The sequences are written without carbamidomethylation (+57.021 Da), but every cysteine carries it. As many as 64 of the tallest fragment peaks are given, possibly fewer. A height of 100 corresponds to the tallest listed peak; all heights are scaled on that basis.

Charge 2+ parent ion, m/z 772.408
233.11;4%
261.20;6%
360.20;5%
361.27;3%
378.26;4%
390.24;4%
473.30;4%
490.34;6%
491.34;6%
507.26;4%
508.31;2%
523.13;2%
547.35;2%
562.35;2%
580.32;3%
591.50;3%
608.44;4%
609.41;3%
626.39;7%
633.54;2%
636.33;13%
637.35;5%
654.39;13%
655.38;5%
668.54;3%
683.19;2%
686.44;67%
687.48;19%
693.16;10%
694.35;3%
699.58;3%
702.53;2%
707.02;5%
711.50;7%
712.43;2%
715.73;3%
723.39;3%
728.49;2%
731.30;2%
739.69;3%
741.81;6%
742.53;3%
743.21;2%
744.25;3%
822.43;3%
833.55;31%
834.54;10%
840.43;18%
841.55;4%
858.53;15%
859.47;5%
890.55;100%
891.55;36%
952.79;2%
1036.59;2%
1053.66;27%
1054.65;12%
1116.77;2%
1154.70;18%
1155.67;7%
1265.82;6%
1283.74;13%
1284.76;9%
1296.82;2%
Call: LFETYGFPVELTK
Probability correct: 99%
Matched intensity: 78%
Bonds covered: 8 of 12
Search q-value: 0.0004
Assigned peaks:
233.11;4% [none]
261.20;6% [b2]
360.20;5% [none]
361.27;3% [none]
378.26;4% [none]
390.24;4% [b3]
473.30;4% [none]
490.34;6% [y4]
491.34;6% [b4]
507.26;4% [none]
508.31;2% [none]
523.13;2% [none]
547.35;2% [none]
562.35;2% [none]
580.32;3% [none]
591.50;3% [none]
608.44;4% [none]
609.41;3% [none]
626.39;7% [a5]
633.54;2% [none]
636.33;13% [b5-H2O]
637.35;5% [none]
654.39;13% [b5]
655.38;5% [b5 isotope]
668.54;3% [y6-H2O]
683.19;2% [none]
686.44;67% [y6]
687.48;19% [y6 isotope]
693.16;10% [none]
694.35;3% [none]
699.58;3% [none]
702.53;2% [none]
707.02;5% [none]
711.50;7% [b6]
712.43;2% [b6 isotope]
715.73;3% [none]
723.39;3% [none]
728.49;2% [none]
731.30;2% [none]
739.69;3% [none]
741.81;6% [none]
742.53;3% [none]
743.21;2% [none]
744.25;3% [none]
822.43;3% [none]
833.55;31% [y7]
834.54;10% [y7 isotope]
840.43;18% [b7-H2O]
841.55;4% [b7-H2O isotope]
858.53;15% [b7]
859.47;5% [b7 isotope]
890.55;100% [y8]
891.55;36% [y8 isotope]
952.79;2% [none]
1036.59;2% [none]
1053.66;27% [y9]
1054.65;12% [b9]
1116.77;2% [none]
1154.70;18% [y10]
1155.67;7% [none]
1265.82;6% [none]
1283.74;13% [y11]
1284.76;9% [y11 isotope]
1296.82;2% [b11]

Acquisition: Species listed for the study: Mesomycoplasma hyopneumoniae 232 and Mycoplasma feriruminatoris. Sample conditions: strain: 232; material: cells; medium: Hayflick medium without glucose with 0.5% sodium pyruvate; time: 48 h growth. Digestion: trypsin. Fragment spectra were generated by CID and measured on LTQ Orbitrap Velos. Fragment m/z values are accurate only to about 0.5.